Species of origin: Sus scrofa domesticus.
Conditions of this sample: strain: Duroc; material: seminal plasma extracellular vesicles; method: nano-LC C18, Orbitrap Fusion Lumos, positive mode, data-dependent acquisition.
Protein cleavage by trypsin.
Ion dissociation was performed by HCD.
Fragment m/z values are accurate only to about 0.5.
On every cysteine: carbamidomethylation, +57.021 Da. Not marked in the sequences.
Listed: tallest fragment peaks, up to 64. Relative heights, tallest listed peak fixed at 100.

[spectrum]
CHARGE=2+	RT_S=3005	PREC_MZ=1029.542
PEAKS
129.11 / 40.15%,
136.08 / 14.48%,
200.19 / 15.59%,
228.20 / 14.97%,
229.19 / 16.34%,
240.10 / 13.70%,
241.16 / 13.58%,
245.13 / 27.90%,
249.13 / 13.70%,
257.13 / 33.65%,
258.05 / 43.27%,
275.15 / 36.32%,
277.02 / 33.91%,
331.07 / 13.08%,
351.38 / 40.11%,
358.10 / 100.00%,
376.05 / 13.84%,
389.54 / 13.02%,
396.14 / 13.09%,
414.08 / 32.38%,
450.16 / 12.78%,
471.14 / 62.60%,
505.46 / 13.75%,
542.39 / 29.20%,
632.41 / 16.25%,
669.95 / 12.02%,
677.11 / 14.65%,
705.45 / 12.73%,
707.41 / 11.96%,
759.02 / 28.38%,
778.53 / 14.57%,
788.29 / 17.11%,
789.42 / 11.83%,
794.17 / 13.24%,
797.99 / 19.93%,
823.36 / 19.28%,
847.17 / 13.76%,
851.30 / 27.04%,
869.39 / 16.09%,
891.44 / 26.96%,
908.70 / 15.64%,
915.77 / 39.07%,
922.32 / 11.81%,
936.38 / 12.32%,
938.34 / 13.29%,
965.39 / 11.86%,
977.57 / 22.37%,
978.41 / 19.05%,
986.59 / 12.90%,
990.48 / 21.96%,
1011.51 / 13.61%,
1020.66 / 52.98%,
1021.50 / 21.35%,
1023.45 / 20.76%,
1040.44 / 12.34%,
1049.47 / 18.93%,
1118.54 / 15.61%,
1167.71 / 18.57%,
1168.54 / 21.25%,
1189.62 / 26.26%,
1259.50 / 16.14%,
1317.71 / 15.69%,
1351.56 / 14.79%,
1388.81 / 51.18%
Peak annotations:
ion	m/z
y1-18	129.11
b2	229.19
y3	351.38
b3	358.10
b4	471.14
b5	542.39
y15^2	759.02
b16^2	797.99
b8-18 or y17^2	851.30
b8	869.39
y9	891.44
y18^2	915.77
b9-18	922.32
b10	1011.51
p-18^2	1020.66
y11	1118.54
b11	1167.71
y12	1189.62
y13	1317.71
y14	1388.81
First choice: [Acetyl]-ADEIAKAQAARPGGDTIFGK - 99%
Modifications: acetylation on the N-terminus; Elemental formula: C89H144N26O30; Calculated mass: 2057.0542 Da; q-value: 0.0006; Neutral mass: 2057.069 Da; Order taken from the database: A1-D2, P12-T16, F18-K20